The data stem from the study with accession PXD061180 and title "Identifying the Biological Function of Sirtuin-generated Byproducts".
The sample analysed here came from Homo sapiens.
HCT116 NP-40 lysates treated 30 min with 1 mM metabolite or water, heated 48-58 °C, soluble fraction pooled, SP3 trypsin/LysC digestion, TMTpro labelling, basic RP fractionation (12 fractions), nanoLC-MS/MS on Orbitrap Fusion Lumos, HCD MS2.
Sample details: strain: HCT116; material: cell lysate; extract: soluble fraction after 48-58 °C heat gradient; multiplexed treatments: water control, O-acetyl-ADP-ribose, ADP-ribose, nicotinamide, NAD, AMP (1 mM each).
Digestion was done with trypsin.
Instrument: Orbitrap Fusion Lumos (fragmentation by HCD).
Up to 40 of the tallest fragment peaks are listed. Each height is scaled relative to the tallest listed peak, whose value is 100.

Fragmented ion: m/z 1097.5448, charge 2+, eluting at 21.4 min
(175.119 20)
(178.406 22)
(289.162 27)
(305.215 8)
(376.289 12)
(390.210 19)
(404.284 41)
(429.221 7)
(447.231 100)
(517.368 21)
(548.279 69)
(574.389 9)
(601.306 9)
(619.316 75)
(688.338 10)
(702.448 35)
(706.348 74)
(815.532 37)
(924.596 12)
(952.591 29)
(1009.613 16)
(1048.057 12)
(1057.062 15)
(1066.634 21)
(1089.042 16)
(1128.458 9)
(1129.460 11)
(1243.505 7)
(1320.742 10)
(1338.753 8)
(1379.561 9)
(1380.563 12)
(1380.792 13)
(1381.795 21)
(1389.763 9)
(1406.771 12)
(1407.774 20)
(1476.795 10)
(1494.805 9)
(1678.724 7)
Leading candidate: (tmtpro)-VLGQLHGGPSSC(triox)SATGTNR
Posterior probability: 0.85
Formula: C82[13C]7H149N27[15N]2O33S; Precursor mass error: -0.8 ppm; Explained intensity: 80%; Bonds covered: 15 of 18; From protein: Protease 1 (P15636); Protein positions: 410-428
Annotation:
y1: 175.119
y2: 289.162
y3: 390.210
y4: 447.231
y5: 548.279
y6: 619.316
y7: 706.348
y11: 1128.458
y14: 1379.561
b1: 404.284
b2: 517.368
b3: 574.389
b4: 702.448
b5: 815.532
b6: 952.591
b7: 1009.613
b8: 1066.634
y4-H2O: 429.221
y6-H2O: 601.306
y7-H2O: 688.338
a1: 376.289
a6: 924.596
p-NH3^2+: 1089.042
intact tag: 305.215
y11 isotope: 1129.460
y14 isotope: 1380.563